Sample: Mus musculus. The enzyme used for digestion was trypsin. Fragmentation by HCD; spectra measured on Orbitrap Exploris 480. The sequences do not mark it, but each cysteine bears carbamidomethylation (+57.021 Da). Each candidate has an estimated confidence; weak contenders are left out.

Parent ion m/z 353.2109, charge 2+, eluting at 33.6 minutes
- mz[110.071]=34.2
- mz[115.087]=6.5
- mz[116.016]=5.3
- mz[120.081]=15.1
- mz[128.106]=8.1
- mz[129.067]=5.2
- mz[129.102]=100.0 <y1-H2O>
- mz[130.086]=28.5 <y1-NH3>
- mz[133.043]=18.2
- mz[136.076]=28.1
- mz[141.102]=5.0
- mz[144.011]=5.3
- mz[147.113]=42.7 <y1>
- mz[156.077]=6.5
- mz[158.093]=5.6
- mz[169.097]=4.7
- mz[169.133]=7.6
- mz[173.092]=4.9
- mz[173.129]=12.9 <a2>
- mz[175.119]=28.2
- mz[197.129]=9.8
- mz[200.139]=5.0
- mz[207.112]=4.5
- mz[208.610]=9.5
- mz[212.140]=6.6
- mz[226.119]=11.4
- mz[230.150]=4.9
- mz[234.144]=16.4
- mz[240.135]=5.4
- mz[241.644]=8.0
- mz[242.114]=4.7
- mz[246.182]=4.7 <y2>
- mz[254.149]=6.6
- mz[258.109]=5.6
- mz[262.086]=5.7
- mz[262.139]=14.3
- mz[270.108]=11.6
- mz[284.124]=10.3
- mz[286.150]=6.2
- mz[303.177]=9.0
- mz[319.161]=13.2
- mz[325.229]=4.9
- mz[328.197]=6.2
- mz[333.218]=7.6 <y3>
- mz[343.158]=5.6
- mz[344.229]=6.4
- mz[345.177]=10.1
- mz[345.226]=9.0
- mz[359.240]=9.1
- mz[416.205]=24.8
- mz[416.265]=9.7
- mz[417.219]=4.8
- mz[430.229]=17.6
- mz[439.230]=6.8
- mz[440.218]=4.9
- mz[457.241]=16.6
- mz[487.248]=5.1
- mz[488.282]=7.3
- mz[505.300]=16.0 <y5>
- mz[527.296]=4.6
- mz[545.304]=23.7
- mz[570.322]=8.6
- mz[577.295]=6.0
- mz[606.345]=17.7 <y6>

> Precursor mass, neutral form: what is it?
Take the m/z, subtract 1.00728, multiply what remains by 2, and you get 704.407 Da.

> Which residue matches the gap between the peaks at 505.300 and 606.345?
Difference 101.045, in line with threonine (T) (residue mass 101.048).

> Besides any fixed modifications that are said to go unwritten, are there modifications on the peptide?
No, there is none to report.

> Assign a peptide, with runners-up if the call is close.
VTTASVK (high, 98%)
Apparently also in the isolation window: KAQEIAPGDK (3+, m/z 352.86): 200.139 -> b2, 262.139 -> y2, 319.161 -> y3, 328.197 -> b3, 457.241 -> b4, 570.322 -> b5